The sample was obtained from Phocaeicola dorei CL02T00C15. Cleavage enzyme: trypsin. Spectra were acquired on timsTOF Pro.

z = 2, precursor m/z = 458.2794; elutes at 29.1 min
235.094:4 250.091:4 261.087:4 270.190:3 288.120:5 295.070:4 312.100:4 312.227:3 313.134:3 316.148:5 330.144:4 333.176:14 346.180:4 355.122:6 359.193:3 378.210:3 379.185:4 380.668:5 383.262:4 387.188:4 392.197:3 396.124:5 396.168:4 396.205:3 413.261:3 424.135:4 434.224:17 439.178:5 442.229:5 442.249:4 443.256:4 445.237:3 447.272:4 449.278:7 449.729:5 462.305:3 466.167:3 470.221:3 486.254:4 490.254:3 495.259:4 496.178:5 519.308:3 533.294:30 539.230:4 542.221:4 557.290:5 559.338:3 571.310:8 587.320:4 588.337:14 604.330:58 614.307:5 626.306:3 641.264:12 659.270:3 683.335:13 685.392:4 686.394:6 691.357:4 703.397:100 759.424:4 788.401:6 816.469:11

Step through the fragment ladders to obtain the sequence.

The precursor ion at m/z 458.2794 carries charge 2+, so its neutral mass is 914.544 Da.

From the C-terminus, the y series, with water plus one proton (19.018) as its origin:
y 333.176: +314.158 = a gap consistent with K + W
y 434.224: +101.048 = T
y 533.294: +99.070 = V
y 604.330: +71.036 = A
y 703.397: +99.067 = V
y 816.469: +113.072 = L/I
Delta mass, final y ion to intact peptide (MH+): 99.08 = V

Here is the b series, read from the N-terminus and starting from a proton (1.007):
b 312.227: +311.220 = a gap, not read here
b 383.262: +71.035 = A

Combined: VLVAVT(314.158 Da). These steps give only the mass of each gap. Mass does not tell L from I, so L stands for either.

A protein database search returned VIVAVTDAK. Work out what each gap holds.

Gap 314.158 -> DAK (314.159)
Whole peptide: calculated 914.544 Da, measured 914.544.

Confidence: 0.99
Fragment assignments:
| m/z | ion |
|---|---|
| 288.120 | int(TDA) |
| 312.227 | b3 |
| 316.148 | y3-NH3 |
| 333.176 | y3 |
| 383.262 | b4 |
| 387.188 | int(AVTD) |
| 434.224 | y4 |
| 449.278 | prec-H2O++ |
| 533.294 | y5 |
| 604.330 | y6 |
| 685.392 | y7-H2O |
| 703.397 | y7 |
| 816.469 | y8 |